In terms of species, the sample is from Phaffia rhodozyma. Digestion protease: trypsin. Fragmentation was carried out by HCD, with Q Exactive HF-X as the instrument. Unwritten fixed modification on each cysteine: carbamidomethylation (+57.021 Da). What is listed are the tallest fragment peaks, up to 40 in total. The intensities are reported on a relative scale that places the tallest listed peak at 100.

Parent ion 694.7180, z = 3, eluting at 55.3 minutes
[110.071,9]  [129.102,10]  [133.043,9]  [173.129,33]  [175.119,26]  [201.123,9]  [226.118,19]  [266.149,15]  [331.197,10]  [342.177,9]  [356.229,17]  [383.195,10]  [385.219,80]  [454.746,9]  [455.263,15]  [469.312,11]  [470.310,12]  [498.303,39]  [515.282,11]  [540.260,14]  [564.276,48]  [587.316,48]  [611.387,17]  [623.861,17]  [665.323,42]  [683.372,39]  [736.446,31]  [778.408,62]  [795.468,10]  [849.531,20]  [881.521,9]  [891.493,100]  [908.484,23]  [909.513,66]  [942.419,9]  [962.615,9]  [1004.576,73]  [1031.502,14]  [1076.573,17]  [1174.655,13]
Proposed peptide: SEVRPLLNPPAPQPAPSPSK - highly likely
Chemical formula: C93H152N26O28 | Calculated monoisotopic mass: 2081.1269 Da | Precursor error: +2.5 ppm | Intensity explained: 36% | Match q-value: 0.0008 | Protein match: signal-recognition-particle GTPase (A0A0F7SS59) | Protein's organism: Phaffia rhodozyma | Precursor neutral mass: 2081.132 Da
What each peak is: y1-H2O at 129.10 | int(PPA) at 266.15 | y3 at 331.20 | int(EVR) at 385.22 | y9(2+) at 454.75 | b8(2+) at 455.26 | y5 at 515.28 | y12(2+) at 587.32 | y7 at 683.37 | b7 at 795.47 | a8 at 881.52 | y9 at 908.48 | b8 at 909.51 | y11 at 1076.57 | b11 at 1174.66